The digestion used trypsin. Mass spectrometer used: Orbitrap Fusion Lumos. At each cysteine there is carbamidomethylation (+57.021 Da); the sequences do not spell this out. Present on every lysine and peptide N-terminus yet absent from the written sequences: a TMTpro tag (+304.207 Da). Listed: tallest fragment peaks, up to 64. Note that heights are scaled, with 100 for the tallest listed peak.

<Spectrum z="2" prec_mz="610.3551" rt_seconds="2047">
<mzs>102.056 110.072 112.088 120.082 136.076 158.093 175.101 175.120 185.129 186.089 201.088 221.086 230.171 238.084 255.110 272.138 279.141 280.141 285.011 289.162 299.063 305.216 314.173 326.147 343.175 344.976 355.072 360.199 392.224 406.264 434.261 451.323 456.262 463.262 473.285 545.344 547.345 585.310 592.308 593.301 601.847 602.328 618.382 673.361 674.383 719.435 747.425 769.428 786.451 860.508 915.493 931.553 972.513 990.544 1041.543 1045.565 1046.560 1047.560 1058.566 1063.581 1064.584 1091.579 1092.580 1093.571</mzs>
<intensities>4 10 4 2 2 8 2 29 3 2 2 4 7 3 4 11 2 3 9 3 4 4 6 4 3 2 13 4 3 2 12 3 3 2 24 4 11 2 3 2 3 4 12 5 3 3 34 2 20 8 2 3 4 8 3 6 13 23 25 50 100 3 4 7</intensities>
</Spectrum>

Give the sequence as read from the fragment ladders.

Neutral mass 1218.696 Da (precursor m/z 610.3551, 2+).

y ladder, starting at 19.018 for water plus a proton, read from the C-terminus:
y1 175.120: +156.102 = R
y2 289.162: +114.042 = N
y3 360.199: +71.037 = A
y4 473.285: +113.086 = L/I
y5 602.328: +129.043 = E
y6 673.361: +71.033 = A
y7 786.451: +113.090 = L/I
Remaining mass between the last y ion and MH+: 433.25 = E with the terminal +304.21

b series, N-terminal end first, starting from the mass of a proton (1.007):
b1 434.261: +433.254 = E with the terminal +304.21
b2 547.345: +113.084 = L/I
b3 618.382: +71.037 = A
b4 747.425: +129.043 = E
b5 860.508: +113.083 = L/I
b6 931.553: +71.045 = A
Final b -> MH+ less water: 270.14 = a gap consistent with N + R

The spectrum matches ELAELANR, whose calculated mass is 1218.689 Da. The masses do not tell L from I, so that choice is not read from the ladders.

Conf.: secure
Peak labels:
b4	747.425
y1	175.120
y4	473.285
y7	786.451
b3	618.382
b1	434.261
y2-NH3	272.138
b2	547.345
b5	860.508
y1-NH3	158.093
internal LAE	314.173
y6	673.361
y3	360.199
immonium R-NH3	112.088
immonium E	102.056
intact tag	305.216
y5	602.328
y2	289.162
y3-NH3	343.175
b6	931.553
y4-NH3	456.262
precursor-NH3^2	601.847
y7-NH3	769.428
a1	406.264